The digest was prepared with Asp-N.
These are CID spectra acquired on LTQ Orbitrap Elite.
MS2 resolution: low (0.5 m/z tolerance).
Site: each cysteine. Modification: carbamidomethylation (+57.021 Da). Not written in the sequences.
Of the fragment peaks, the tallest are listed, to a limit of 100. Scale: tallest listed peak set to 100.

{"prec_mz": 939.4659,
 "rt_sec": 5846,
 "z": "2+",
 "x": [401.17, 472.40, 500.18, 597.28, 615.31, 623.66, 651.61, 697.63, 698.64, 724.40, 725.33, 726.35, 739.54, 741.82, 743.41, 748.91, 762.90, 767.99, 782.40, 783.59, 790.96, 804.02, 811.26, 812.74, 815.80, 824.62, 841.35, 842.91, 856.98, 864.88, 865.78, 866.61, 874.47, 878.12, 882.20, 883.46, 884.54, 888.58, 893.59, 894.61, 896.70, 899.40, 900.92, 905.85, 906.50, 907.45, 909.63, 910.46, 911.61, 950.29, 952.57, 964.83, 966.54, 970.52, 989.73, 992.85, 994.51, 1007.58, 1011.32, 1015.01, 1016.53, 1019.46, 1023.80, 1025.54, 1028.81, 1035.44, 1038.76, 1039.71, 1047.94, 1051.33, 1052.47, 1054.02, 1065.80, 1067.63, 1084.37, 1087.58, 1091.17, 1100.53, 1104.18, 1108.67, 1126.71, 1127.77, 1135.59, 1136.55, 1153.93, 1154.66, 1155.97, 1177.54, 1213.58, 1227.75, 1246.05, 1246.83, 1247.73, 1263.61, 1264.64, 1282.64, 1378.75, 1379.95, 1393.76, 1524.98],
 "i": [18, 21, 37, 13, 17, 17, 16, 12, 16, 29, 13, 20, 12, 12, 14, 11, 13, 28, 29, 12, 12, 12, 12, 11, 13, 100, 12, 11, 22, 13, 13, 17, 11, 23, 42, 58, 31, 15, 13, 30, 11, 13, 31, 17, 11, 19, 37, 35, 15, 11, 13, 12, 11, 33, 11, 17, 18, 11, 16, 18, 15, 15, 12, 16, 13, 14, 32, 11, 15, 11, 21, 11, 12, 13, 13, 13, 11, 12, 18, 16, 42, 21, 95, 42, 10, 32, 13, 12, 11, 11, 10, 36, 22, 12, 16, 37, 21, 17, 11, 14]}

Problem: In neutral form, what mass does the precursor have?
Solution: With 1.00728 as the proton mass, (m/z − 1.00728) × 2 = 1876.917 Da.

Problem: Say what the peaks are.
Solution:
724.40 → y6
1038.76 → y8
1135.59 → y9
1263.61 → y10
1378.75 → y11
739.54 → y12++
767.99 → y13++
824.62 → y14++
882.20 → y15++
401.17 → b4
500.18 → b5
615.31 → b6
743.41 → b7
1154.66 → b10
1282.64 → b11
597.28 → b6-H2O
726.35 → b7-NH3
1264.64 → b11-H2O
1393.76 → b12-H2O
1039.71 → y8 13C
1136.55 → y9 13C
1379.95 → y11 13C

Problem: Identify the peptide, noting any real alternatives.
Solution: DDIGVDQPKWKELTSF
Estimated probability: 99%
Also possible: none close

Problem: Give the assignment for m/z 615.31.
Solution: The peak at m/z 615.31 is assigned to b6, which represents the first 6 residues (DDIGVD), charge 1+.